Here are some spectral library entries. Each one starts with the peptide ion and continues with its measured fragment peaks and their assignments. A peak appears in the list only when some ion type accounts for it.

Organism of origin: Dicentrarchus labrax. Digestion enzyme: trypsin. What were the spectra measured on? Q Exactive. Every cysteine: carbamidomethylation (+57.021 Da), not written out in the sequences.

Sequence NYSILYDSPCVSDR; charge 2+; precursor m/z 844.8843
(133.04 0.08) imm. C(cam)
(136.08 0.22) imm. Y
(173.13 0.09) SI-28 internal
(175.12 0.27) y1
(201.12 0.10) SI internal
(250.12 0.60) a2
(261.09 0.08) b2-17
(278.11 0.67) b2
(314.21 0.05) SIL internal
(347.13 1.00) b3-18
(365.15 0.26) b3
(377.18 0.10) y3
(460.22 0.28) b4-18
(733.33 0.32) y6
(820.36 0.92) y7
(935.39 0.56) y8
(1081.43 0.06) y9-17
(1098.45 0.70) y9
(1211.54 0.66) y10
(1324.62 0.08) y11
(1411.65 0.22) y12
Certainty: 99%

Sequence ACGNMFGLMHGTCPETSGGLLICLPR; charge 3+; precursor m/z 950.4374
(199.11 0.14) PE-28 internal
(204.08 0.20) a2
(227.10 0.47) PE internal
(232.08 0.56) b2
(255.15 0.25) y2-17
(272.17 0.37) y2
(289.10 0.15) b3
(328.15 0.14) PET internal
(332.10 0.33) CGN internal
(371.17 0.12) CLP internal
(385.25 0.17) y3
(403.14 0.23) b4
(517.15 0.17) b5-17
(545.29 0.88) y4
(658.37 1.00) y5
(706.88 0.20) y13^2+
(771.45 0.84) y6
(934.46 0.33) y17^2+
(941.56 0.37) y8
(983.40 0.13) b19^2+
(998.58 0.98) y9
(1085.03 0.16) y20^2+
(1085.62 0.77) y10
(1150.06 0.15) y21-17^2+
(1186.66 0.98) y11
(1224.09 0.15) y22^2+
(1309.62 0.24) y24^2+
(1412.75 0.85) y13
(1420.52 0.15) b13-17
(1437.55 0.19) b13
(1572.79 0.21) y14
(1730.86 0.49) y16
Certainty: 99%

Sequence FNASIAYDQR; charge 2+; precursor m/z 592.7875
(84.04 0.06) imm. Q-17
(86.10 0.41) imm. L/I
(101.07 0.05) imm. Q
(120.08 1.00) imm. F
(158.09 0.07) y1-17
(173.13 0.12) SI-28 internal
(175.12 0.16) y1
(186.09 0.05) NA internal
(201.12 0.07) SI internal
(234.12 0.06) a2
(245.09 0.18) b2-17
(262.12 0.58) b2
(286.15 0.10) y2-17
(303.18 0.71) y2
(316.13 0.04) b3-17
(333.16 0.12) b3
(402.18 0.09) b4-18
(403.16 0.06) b4-17
(418.20 0.05) y3
(581.27 0.17) y4
(652.30 0.46) y5
(765.39 0.20) y6
(852.42 0.25) y7
(923.46 0.25) y8
(1037.49 0.04) y9
Certainty: 99%

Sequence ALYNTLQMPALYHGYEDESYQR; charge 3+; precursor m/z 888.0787
(185.13 0.36) b2
(216.10 0.20) NT internal
(242.15 0.18) LQ internal
(250.12 0.09) YN-28 internal
(278.11 0.40) YN internal
(282.18 0.28) PAL internal
(311.17 0.09) NTL-18 internal
(329.18 0.09) NTL internal
(343.20 0.11) TLQ internal
(348.19 0.09) b3
(361.15 0.28) YNT-18 internal
(379.16 0.24) YNT internal
(445.24 0.10) PALY internal
(457.24 0.09) NTLQ internal
(474.24 0.12) TLQM internal
(545.27 0.10) b5-18
(553.27 0.22) y4
(563.28 0.10) b5
(582.30 0.15) PALYH internal
(642.27 0.22) y10^2+
(682.31 0.43) y5
(723.80 0.09) y11^2+
(780.34 0.09) y12^2+
(797.34 0.14) y6
(864.39 0.81) y14^2+
(926.38 0.16) y7
(929.90 0.31) y15^2+
(984.93 0.10) y16-18^2+
(985.42 0.41) y16-17^2+
(1050.48 0.15) y17^2+
(1089.45 0.22) y8
(1146.47 1.00) y9
(1158.02 0.10) y19^2+
(1283.53 0.98) y10
(1446.59 0.50) y11
(1559.67 0.14) y12
(1560.68 0.15) y12 M+1
(1630.71 0.11) y13
(1727.76 0.68) y14
(1858.81 0.11) y15
Certainty: 99%

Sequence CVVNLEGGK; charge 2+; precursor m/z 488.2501
(72.08 0.14) imm. V
(84.08 0.04) imm. K-17
(86.10 0.03) imm. L/I
(102.06 0.01) imm. E
(129.10 0.06) y1-18
(130.09 0.02) y1-17
(133.04 0.17) a1
(147.11 0.03) y1
(186.12 0.02) y2-18
(187.09 0.06) y4-17^2+
(200.14 0.01) NL-28 internal
(204.13 0.04) y2
(214.12 0.06) VN internal
(228.13 0.03) NL internal
(232.11 1.00) a2
(242.10 0.02) b2-18
(243.13 0.01) LE internal
(260.11 0.22) b2
(261.16 0.20) y3
(327.20 0.03) VNL internal
(331.18 0.01) a3
(357.18 0.02) NLE internal
(359.17 0.03) b3
(372.19 0.06) y4-18
(390.20 0.10) y4
(456.25 0.01) VNLE internal
(479.24 0.03) p-18^2+
(503.28 0.07) y5
(600.30 0.03) y6-17
(617.32 0.14) y6
(716.39 0.24) y7
(815.46 0.01) y8
Certainty: 99%